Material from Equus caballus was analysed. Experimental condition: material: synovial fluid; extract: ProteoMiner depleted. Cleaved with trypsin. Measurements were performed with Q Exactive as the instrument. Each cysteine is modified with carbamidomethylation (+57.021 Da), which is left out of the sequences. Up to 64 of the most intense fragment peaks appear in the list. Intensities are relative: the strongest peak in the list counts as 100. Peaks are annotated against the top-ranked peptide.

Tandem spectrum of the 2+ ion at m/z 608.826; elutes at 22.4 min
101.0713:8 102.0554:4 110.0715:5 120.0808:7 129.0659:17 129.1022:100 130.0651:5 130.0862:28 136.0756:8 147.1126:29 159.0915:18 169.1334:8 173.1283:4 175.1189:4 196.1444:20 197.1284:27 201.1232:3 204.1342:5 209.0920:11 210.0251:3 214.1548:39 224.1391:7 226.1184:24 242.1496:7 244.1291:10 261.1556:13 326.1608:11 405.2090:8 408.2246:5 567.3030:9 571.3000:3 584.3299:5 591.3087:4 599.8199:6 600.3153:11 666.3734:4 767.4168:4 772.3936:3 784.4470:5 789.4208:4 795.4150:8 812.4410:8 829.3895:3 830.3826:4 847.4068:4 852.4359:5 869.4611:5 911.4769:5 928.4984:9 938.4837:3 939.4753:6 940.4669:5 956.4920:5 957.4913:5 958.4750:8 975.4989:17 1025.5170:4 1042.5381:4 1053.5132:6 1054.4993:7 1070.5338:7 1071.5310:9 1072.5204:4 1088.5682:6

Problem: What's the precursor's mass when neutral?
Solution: The m/z less the proton mass (1.00728), all multiplied by 2, is 1215.637 Da.

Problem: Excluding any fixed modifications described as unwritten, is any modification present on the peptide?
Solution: None.

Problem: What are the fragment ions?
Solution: 129.1022 y1-H2O, 214.1548 a2, 147.1126 y1, 130.0862 y1-NH3, 159.0915 W immonium, 975.4989 y8, 261.1556 y2, 600.3153 precursor-NH3++, 244.1291 y2-NH3, 567.3030 b4-NH3, 928.4984 a8, 1071.5310 b9 isotope, 958.4750 y8-NH3, 101.0713 a1, 795.4150 b6-NH3, 405.2090 y4, 812.4410 b6, 1070.5338 b9, 224.1391 b2-H2O, 242.1496 b2, 599.8199 precursor-H2O++, 1053.5132 b9-NH3, 939.4753 b8-NH3, 957.4913 y8-H2O, 956.4920 b8, 584.3299 b4, 852.4359 b7-NH3, 869.4611 b7, 784.4470 a6, 1042.5381 a9, 666.3734 b5-NH3, 789.4208 y7, 102.0554 E immonium, 938.4837 b8-H2O, 571.3000 internal WRVE, 772.3936 y7-NH3

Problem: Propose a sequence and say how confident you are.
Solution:
  QIWRVEGSNK (prob. 0.99)

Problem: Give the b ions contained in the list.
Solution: b2, b4, b6, b7, b8 and b9.

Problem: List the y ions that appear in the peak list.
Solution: y1, y2, y4, y7 and y8.

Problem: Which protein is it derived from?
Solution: Gelsolin (GSN, Q28372), residues 397 to 406.